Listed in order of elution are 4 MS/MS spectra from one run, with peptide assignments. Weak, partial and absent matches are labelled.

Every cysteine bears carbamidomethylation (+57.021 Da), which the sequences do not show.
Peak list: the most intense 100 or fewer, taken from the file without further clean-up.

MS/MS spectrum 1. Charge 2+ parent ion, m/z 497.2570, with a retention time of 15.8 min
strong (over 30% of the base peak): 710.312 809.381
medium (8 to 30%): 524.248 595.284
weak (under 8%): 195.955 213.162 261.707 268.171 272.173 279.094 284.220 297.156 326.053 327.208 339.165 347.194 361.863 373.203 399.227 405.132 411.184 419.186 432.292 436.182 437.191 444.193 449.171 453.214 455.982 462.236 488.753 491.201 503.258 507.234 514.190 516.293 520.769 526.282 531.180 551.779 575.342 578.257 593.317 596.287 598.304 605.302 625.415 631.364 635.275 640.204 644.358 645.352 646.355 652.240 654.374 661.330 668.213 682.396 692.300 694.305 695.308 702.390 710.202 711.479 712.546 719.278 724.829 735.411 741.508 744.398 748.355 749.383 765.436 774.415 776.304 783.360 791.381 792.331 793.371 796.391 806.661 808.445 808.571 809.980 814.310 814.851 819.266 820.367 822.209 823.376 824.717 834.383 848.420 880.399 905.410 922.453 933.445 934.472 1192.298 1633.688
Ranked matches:
#1 ALVDAAYDR | 99%
Identified fragments: y3 (453.21), y4 (524.25), y5 (595.28), y6 (710.31), y7 (809.38), b4 (399.23), y3-NH3 (436.18), y5-NH3 (578.26), y6-H2O (692.30), int. LV (213.16), y5 iso1 (596.29)

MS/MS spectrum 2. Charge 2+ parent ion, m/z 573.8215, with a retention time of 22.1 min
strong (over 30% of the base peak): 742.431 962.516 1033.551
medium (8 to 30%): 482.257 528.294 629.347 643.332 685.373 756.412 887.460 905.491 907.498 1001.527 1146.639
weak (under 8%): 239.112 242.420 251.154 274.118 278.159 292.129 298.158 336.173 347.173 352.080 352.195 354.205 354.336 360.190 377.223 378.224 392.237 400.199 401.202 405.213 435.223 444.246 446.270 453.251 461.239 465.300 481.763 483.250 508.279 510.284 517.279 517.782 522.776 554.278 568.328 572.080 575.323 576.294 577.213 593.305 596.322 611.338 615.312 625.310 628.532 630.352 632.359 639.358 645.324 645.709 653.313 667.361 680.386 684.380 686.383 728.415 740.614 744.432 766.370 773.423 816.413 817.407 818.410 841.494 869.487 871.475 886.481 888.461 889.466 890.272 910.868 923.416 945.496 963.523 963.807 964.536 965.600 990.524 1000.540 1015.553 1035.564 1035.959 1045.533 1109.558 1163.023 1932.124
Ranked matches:
#1 IAGYITHLMK | 99%
Identified fragments: y2 (278.16), y4 (528.29), y5 (629.35), y6 (742.43), y7 (905.49), y7^2 (453.25), y8 (962.52), y8^2 (481.76), y9 (1033.55), y9^2 (517.28), b4 (405.21), b7 (756.41), b8 (869.49), b9 (1000.54), y4-H2O (510.28), y5-H2O (611.34), y7-H2O^2 (444.25), y8-NH3 (945.50), y9-H2O (1015.55), y9-H2O^2 (508.28), a7 (728.42), a8 (841.49), precursor (1146.64), int. AGY (292.13), int. GYIT (435.22), y5 iso1 (630.35), y8 iso1 (963.52)

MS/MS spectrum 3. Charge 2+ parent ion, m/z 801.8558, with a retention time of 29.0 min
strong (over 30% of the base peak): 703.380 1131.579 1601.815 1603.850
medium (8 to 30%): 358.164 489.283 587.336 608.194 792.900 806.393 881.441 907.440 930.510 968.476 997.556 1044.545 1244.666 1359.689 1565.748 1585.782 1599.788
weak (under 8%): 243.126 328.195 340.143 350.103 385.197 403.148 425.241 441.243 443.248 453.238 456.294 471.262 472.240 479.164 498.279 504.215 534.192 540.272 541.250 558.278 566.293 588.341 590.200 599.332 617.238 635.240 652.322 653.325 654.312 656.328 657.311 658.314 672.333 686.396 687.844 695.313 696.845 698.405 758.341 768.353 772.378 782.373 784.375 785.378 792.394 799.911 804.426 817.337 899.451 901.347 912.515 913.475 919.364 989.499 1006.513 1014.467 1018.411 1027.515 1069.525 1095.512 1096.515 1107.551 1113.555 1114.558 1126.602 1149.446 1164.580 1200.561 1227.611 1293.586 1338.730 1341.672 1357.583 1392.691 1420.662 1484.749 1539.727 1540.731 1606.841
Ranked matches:
#1 SGEEMTSLDDYISR | 90%
Identified fragments: y6 (768.35), y7 (881.44), y8 (968.48), y9 (1069.53), y10 (1200.56), y13^2 (758.34), b4 (403.15), b5 (534.19), b6 (635.24), b6-H2O (617.24), b8-H2O (817.34)
Further peaks fit a co-eluting peptide: EIDISNQVDVSNLR/2 at m/z 801.42, with b3 (358.16), y4 (489.28), b5 (558.28), y6 (703.38), b8 (899.45), y8 (930.51), y9 (1044.55), b10 (1113.56), y10 (1131.58), y11 (1244.67), y12 (1359.69)

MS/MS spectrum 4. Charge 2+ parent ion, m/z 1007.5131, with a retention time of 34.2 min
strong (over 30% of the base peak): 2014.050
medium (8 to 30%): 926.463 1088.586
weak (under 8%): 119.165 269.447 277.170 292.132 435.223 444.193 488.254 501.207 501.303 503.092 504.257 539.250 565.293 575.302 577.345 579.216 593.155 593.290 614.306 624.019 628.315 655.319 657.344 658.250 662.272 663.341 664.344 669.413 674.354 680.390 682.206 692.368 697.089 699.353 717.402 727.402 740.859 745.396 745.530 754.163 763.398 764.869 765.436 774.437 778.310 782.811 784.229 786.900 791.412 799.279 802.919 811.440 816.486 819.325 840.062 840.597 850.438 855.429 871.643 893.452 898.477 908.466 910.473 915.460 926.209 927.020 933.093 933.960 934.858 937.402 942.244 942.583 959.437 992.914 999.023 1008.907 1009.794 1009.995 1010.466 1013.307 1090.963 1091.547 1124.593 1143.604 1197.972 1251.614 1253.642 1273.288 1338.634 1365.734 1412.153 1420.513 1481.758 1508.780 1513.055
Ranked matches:
#1 YAGTLSGLYPVTDPVAAYR | 60%
Identified fragments: y7 (791.41), y10 (1088.59), y11 (1251.61), y14 (1508.78), y15^2 (811.44), b3 (292.13), b6 (593.29), b8 (763.40), b9 (926.46), b13 (1338.63), y12-NH3^2 (674.35), y15-NH3^2 (802.92), b5-H2O (488.25), b8-H2O (745.40), b9-H2O (908.47), precursor-NH3^2 (999.02)

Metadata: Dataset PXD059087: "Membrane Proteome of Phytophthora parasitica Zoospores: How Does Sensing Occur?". This one is from Phytophthora nicotianae. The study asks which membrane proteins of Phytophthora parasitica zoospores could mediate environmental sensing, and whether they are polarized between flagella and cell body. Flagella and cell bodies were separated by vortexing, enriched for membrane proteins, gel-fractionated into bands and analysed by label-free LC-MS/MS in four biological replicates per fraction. Recorded for this sample: material: zoospore flagella membrane fraction; time: zoospore stage; medium: V8 liquid medium, then 2% water agar for 7 days, zoospores released in water; extract: membrane-enriched (Mem-PER), SDS-PAGE gel band in-gel tryptic digest. Digestion was done with trypsin. Data were collected on timsTOF Pro.